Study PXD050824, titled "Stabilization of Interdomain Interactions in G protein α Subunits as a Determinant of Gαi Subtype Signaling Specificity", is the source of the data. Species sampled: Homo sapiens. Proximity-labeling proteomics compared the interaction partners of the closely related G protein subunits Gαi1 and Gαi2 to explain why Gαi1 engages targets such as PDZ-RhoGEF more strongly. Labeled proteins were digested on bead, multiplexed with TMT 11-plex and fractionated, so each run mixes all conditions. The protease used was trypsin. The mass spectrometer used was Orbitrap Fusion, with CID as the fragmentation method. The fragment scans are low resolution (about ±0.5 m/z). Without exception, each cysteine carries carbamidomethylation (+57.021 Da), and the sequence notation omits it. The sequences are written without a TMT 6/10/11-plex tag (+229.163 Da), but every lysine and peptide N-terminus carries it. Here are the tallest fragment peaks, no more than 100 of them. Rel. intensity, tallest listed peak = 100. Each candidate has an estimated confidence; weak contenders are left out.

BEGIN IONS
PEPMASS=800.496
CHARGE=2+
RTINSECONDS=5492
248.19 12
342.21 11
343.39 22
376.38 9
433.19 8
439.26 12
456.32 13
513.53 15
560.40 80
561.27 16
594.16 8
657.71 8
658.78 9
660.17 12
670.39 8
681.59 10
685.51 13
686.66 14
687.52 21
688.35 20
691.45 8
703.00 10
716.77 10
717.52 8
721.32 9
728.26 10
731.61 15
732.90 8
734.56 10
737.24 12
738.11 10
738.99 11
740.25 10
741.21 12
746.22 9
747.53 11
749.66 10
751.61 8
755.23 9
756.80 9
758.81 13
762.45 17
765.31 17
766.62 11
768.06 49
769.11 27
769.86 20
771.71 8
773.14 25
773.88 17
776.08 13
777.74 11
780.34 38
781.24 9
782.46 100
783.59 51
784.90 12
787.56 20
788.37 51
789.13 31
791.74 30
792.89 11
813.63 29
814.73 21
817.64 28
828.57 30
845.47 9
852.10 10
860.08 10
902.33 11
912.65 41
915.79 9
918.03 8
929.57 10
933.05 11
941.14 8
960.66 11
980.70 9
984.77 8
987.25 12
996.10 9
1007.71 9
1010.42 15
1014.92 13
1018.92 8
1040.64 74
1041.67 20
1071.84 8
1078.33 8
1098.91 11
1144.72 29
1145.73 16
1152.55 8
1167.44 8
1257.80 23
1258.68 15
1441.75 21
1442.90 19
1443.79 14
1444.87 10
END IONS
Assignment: IITQQVQPSK, 99%
Modifications: only the fixed ones | Bond coverage: 7 of 9 | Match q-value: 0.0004 | Observed mass: 1598.977 Da | Order not shown by the fragments: T3-Q4, P8-S9
Matched peaks: y1 (376.38); y3 (560.40); y5 (787.56); y8 (1144.72); y9 (1257.80); b1 (343.39); b2 (456.32); b4 (685.51); b5 (813.63); b6 (912.65); b7 (1040.64); y4-H2O (670.39); parent-H2O++ (791.74); y3 13C (561.27); b7 13C (1041.67); y8 13C (1145.73); y9 13C (1258.68)